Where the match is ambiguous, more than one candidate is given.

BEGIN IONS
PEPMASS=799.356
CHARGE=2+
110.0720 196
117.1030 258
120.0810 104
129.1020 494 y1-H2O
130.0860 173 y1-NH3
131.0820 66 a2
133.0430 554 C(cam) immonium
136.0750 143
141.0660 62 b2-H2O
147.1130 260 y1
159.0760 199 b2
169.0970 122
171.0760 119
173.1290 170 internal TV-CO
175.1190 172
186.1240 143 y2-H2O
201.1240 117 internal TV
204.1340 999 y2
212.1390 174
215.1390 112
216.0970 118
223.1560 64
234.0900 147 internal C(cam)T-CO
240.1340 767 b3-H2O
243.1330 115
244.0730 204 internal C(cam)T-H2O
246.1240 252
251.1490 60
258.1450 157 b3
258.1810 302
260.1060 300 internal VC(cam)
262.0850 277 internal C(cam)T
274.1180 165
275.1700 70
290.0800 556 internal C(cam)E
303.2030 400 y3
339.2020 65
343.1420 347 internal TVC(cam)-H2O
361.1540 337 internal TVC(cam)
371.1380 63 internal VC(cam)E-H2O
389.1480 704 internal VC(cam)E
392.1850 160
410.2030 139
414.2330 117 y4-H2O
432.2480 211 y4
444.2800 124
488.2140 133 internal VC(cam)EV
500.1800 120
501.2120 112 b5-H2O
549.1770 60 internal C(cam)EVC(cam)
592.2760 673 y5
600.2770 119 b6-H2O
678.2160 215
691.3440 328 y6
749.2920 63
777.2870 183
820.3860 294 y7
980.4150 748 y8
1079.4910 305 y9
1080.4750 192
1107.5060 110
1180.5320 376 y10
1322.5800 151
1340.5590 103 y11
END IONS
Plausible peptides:
1. GTVC(cam)TVC(cam)EVC(cam)EVGK [very strong]
PTMs: carbamidomethylation on C4, carbamidomethylation on C7 and carbamidomethylation on C10 | Monoisotopic mass: 1596.6946 Da | Intensity explained: 73% | Bond coverage: 12 of 13 | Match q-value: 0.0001 | Protein: Coatomer subunit alpha (NCU10066, Q7S028) | Protein's organism: Neurospora crassa | Measured neutral mass: 1596.697 Da

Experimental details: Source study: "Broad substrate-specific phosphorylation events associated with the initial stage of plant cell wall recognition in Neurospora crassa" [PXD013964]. Sample from Neurospora crassa. Conditions of this sample: strain: FGSC 2489; genotype: wild type; medium: Vogel's salts, pre-grown on 2% sucrose; treatment: glucomannodextrins; dose: 2 mM; time: 2 minute. Proteins were cut into peptides with trypsin. MS used: Q Exactive.